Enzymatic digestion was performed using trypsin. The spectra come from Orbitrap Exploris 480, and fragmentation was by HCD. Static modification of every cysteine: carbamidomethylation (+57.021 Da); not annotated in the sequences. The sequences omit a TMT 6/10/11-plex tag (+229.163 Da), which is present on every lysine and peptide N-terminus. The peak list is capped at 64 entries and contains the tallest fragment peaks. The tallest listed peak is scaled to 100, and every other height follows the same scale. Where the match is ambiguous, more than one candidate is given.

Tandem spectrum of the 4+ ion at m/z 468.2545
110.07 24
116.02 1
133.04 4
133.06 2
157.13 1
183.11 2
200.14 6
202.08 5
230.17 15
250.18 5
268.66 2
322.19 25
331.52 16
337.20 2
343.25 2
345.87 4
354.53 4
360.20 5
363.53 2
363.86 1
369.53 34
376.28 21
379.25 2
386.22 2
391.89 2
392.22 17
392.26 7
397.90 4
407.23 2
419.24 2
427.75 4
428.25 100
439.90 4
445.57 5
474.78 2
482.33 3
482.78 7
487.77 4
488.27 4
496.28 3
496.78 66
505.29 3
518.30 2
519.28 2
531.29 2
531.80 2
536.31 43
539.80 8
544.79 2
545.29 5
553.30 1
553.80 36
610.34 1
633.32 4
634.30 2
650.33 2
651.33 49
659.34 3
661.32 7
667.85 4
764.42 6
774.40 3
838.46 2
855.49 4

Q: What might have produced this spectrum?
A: LRPGSDHNIDCK
Confidence: confident, 99%
Close rivals: n/a

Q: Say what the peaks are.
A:
b6++ 428.25
b7++ 496.78
y3 651.33
y2 536.31
b8++ 553.80
b8+++ 369.53
immonium H 110.07
y1 376.28
b7+++ 331.52
whole tag 230.17
y4 764.42
b10+++ 445.57
b2++ 250.18
b8-NH3++ 545.29
y3-H2O 633.32
immonium C(cam) 133.04
b6 855.49
b7-H2O++ 487.77
b7-NH3++ 488.27
b10++ 667.85
b2-NH3 482.33
b10-NH3++ 659.34
b9+++ 407.23
y3-NH3 634.30
b6-NH3 838.46
b8-H2O++ 544.79
y2++ 268.66
b6-H2O++ 419.24
b1 343.25
y2-NH3 519.28
y2-H2O 518.30
b9++ 610.34

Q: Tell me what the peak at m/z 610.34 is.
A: The m/z 610.34 peak is b9++, meaning the first 9 residues (LRPGSDHNI), charge 2+.